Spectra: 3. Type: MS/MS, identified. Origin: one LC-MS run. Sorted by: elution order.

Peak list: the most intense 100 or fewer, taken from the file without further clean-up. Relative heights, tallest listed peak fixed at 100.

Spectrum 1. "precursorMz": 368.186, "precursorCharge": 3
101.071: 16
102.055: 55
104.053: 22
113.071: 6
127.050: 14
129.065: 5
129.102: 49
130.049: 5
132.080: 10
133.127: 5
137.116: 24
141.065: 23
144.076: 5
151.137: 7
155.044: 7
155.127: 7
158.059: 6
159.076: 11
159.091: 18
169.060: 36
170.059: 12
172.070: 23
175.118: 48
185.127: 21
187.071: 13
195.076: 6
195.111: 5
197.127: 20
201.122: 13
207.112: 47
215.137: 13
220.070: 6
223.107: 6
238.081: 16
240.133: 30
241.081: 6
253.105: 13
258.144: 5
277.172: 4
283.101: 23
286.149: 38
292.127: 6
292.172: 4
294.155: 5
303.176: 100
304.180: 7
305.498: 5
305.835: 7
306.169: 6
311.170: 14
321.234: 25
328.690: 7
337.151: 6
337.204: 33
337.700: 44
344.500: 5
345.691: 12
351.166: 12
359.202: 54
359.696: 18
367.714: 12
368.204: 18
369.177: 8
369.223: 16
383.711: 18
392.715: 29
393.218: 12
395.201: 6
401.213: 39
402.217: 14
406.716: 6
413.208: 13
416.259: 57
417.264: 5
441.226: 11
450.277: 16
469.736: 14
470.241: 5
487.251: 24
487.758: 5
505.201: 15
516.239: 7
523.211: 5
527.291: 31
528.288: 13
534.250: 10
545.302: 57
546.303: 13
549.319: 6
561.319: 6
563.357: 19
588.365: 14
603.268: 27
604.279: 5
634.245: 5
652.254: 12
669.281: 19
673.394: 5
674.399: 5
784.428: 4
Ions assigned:
mz,ion
101.071,Q immonium
102.055,a1
159.076,a2
169.060,b2-18
175.118,y1
187.071,b2
283.101,b3-18
286.149,y2-17
303.176,y2
304.180,y2 13C
328.690,y5-17(2+)
337.204,y5(2+)
392.715,y6-18(2+)
393.218,y6-18(2+) 13C
416.259,y3
417.264,y3 13C
487.251,y8(2+)
487.758,y8(2+) 13C
527.291,y4-18
545.302,y4
546.303,y4 13C
669.281,b6-18
673.394,y5
784.428,y6-18
Sequence: EGNEKEIQR 99%
Modified residues: none | Elemental formula: C44H75N15O18 | Organism: Homo sapiens

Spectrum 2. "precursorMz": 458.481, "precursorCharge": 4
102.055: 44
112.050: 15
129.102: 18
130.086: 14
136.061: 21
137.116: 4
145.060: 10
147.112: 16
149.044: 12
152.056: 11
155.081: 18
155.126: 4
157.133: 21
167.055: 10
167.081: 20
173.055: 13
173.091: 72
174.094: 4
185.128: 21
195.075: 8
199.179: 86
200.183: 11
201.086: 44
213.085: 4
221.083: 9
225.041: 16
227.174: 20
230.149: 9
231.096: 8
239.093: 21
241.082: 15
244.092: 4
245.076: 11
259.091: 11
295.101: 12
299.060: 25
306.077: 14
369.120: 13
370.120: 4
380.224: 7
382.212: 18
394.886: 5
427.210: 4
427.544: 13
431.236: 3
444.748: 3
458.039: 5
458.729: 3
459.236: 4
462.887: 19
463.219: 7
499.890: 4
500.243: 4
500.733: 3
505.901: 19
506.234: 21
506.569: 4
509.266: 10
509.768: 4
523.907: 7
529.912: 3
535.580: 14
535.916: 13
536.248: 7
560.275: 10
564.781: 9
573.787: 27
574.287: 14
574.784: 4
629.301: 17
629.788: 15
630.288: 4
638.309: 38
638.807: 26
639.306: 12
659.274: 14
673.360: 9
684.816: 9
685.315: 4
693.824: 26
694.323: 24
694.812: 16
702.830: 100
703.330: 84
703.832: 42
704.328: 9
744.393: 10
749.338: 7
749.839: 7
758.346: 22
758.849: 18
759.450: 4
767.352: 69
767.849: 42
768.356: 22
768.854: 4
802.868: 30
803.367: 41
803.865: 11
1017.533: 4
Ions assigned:
mz,ion
102.055,E immonium
129.102,y1-18
130.086,y1-17
147.112,y1
199.179,a2
200.183,a2 13C
227.174,b2
380.224,y6(2+)
444.748,y7(2+)
509.266,y8(2+)
509.768,y8(2+) 13C
535.580,y13(3+)
535.916,y13(3+) 13C
536.248,y13(3+) 13C2
564.781,y9-18(2+)
573.787,y9(2+)
574.287,y9(2+) 13C
574.784,y9(2+) 13C2
629.301,y10-18(2+)
629.788,y10-17(2+)
630.288,y10-17(2+) 13C
638.309,y10(2+)
638.807,y10(2+) 13C
639.306,y10(2+) 13C2
693.824,y11-18(2+)
694.323,y11-18(2+) 13C
702.830,y11(2+)
703.330,y11(2+) 13C
703.832,y11(2+) 13C2
704.328,y11(2+) 13C3
758.346,y12-18(2+)
758.849,y12-18(2+) 13C
759.450,y6
767.352,y12(2+)
767.849,y12(2+) 13C
768.356,y12(2+) 13C2
768.854,y12(2+) 13C3
802.868,y13(2+)
803.367,y13(2+) 13C
803.865,y13(2+) 13C2
1017.533,y8
Sequence: LLAEEEEEEKRQAEK 99%
Modified residues: none | Elemental formula: C76H127N21O31 | Organism: Homo sapiens

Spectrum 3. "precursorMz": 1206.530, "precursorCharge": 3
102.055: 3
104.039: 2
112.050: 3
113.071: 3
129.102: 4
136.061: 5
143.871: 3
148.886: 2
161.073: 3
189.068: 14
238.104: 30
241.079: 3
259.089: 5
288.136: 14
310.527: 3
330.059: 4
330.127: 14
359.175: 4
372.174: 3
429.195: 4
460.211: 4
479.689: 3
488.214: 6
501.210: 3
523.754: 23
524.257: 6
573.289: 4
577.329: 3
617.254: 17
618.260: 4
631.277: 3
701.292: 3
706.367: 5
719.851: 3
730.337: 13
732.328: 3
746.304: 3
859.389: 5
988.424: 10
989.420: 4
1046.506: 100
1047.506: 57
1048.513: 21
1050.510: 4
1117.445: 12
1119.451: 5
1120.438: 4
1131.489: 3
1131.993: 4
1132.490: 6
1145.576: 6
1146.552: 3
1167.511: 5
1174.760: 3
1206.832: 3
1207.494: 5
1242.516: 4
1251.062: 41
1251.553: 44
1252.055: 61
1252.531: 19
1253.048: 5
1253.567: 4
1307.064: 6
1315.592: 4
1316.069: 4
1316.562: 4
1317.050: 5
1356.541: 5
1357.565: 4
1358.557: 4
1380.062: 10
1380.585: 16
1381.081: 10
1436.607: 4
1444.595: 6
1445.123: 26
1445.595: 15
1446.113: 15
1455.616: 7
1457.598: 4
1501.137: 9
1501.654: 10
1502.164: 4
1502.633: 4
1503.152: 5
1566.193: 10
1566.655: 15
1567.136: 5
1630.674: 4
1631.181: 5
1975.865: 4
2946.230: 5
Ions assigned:
mz,ion
102.055,E immonium
129.102,y1-18
161.073,a2
189.068,b2
241.079,EE-18 internal
259.089,EE internal
288.136,b3
330.127,AEE internal
359.175,b4
372.174,EEI internal
429.195,VAEE internal
488.214,b5
523.754,y9(2+)
524.257,y9(2+) 13C
573.289,y10(2+)
577.329,y5
617.254,b6
618.260,b6 13C
706.367,y6
730.337,b7
859.389,b8
988.424,b9
989.420,b9 13C
1046.506,y9
1047.506,y9 13C
1048.513,y9 13C2
1117.445,b10
1131.489,y20(2+)
1131.993,y20(2+) 13C
1132.490,y20(2+) 13C2
1145.576,y10
1251.062,y23(2+)
1251.553,y23(2+) 13C
1252.055,y23(2+) 13C2
1307.064,y24-17(2+)
1315.592,y24(2+)
1444.595,y26(2+)
1501.137,y27(2+)
Sequence: GMVAEEIEEEPAAGDDEELEEEAVPQDESSQKK 90%
Modified residues: none | Elemental formula: C148H233N37O66S | Organism: Homo sapiens

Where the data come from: The sample was taken from Homo sapiens. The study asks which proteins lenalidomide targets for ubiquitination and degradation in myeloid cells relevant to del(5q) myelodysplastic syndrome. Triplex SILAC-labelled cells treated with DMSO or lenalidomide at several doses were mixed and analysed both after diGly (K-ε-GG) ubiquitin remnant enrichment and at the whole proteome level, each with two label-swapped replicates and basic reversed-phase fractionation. Sample details: extract: whole proteome; method: triplex SILAC (light/medium/heavy), basic reversed-phase fractionation, Q Exactive; silac mix: light lenalidomide 1 uM, medium lenalidomide 10 uM, heavy DMSO; fraction: A. The digest was prepared with trypsin. Precursors were fragmented using HCD.